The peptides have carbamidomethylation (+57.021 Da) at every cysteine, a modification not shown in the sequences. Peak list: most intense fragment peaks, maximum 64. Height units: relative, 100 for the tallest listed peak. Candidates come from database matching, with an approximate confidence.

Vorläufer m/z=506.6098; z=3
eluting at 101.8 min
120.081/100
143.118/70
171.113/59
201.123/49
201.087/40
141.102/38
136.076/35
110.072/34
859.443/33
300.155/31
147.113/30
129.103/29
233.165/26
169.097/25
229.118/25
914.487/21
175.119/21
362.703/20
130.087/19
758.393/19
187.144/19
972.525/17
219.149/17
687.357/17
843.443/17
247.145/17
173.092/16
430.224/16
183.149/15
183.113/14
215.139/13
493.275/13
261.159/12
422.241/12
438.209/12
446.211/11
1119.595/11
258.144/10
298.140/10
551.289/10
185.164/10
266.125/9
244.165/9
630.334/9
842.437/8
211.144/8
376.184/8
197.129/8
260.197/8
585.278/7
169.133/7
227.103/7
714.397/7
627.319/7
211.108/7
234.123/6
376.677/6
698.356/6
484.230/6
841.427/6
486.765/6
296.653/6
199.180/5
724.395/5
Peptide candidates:
  VAEVFLTAGHAFQK - confident
Molecular formula: C71H108N18O19 | Error: +2.5 ppm | Intensity explained: 69% | Source protein: Chromatin complexes subunit BAP18 (CELE_Y43F8C.6, H8ESF1) | Location: 156-169 | Organism: Caenorhabditis elegans | Neutral mass: 1516.808 Da
Ions assigned:
y1 147.113
y3 422.241
y4 493.275
y4++ 247.145
y5 630.334
y6 687.357
y7 758.393
y8 859.443
y8++ 430.224
y9 972.525
y9++ 486.765
y10 1119.595
b2 171.113
b3 300.155
y1-H2O 129.103
y1-NH3 130.087
y2-NH3 258.144
y8-H2O 841.427
y10-H2O++ 551.289
a2 143.118
int. TA 173.092
int. LT-CO 187.144
int. LT-H2O 197.129
int. AE 201.087
int. EV-CO 201.123
int. EV-H2O 211.108
int. LT 215.139
int. EV 229.118
int. FL-CO 233.165
int. FL 261.159
int. AGH 266.125
int. EVF 376.184
int. HAFQ 484.230
Imm-H 110.072
Imm-F 120.081

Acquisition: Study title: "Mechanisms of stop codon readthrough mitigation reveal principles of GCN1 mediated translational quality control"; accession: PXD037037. Species listed for the study: Caenorhabditis elegans and Homo sapiens. The digesting enzyme was trypsin. Fragmentation: HCD; instrument: Q Exactive HF.